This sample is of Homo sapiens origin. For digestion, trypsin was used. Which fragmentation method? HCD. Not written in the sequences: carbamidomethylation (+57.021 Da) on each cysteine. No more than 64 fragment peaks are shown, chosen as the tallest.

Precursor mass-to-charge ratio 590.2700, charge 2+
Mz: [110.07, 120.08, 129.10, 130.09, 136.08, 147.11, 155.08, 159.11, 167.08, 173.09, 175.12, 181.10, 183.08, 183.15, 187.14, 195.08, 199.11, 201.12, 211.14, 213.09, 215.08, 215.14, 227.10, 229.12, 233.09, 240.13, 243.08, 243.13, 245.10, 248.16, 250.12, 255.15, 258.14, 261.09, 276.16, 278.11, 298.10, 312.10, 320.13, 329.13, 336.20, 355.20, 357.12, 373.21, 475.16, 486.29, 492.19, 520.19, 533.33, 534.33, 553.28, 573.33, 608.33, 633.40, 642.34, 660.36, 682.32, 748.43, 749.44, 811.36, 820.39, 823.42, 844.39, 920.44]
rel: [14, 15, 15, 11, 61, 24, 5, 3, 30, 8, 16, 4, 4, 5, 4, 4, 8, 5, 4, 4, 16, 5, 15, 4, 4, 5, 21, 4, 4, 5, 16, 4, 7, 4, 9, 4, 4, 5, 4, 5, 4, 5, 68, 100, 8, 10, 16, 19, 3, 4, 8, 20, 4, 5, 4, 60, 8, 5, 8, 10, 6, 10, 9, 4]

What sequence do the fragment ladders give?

The precursor m/z of 590.2700 at charge 2+ translates to a neutral mass of 1178.525 Da.

We read the y series from the C-terminus, starting from water plus a proton (19.018):
y1 147.11: +128.09 = K
y2 276.16: +129.05 = E
y3 373.21: +97.05 = P
y4 486.29: +113.08 = L/I
y5 573.33: +87.04 = S
y6 660.36: +87.03 = S
y7 823.42: +163.06 = Y
Intact peptide (MH+) less the final y ion: 356.11 = unidentified residues

b ions in order from the N-terminus, measured from a proton (1.007):
b? 243.08: +242.07 = unidentified residues
b? 357.12: +114.04 = N
b? 520.19: +163.07 = Y

These steps get as far as <242.07>NYSSLPEK, leaving the gaps open. L = Leu or Ile.

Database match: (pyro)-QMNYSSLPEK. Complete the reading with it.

Gap 242.07 -> (pyro)-QM (242.073)
Its calculated mass is 1178.528 Da, and the precursor gives 1178.525.

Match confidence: high, 99%
Marked peaks: 129.10 -> y1-H2O, 130.09 -> y1-NH3, 136.08 -> Imm-Y, 147.11 -> y1, 183.15 -> int(LP-CO), 199.11 -> int(PE-CO), 201.12 -> int(SL), 211.14 -> int(LP), 215.08 -> a2, 227.10 -> int(PE), 243.08 -> b2, 250.12 -> int(NY-CO), 258.14 -> y2-H2O, 276.16 -> y2, 278.11 -> int(NY), 329.13 -> a3, 355.20 -> y3-H2O, 357.12 -> b3, 373.21 -> y3, 486.29 -> y4, 492.19 -> a4, 520.19 -> b4, 573.33 -> y5, 642.34 -> y6-H2O, 660.36 -> y6, 823.42 -> y7, 920.44 -> y8-NH3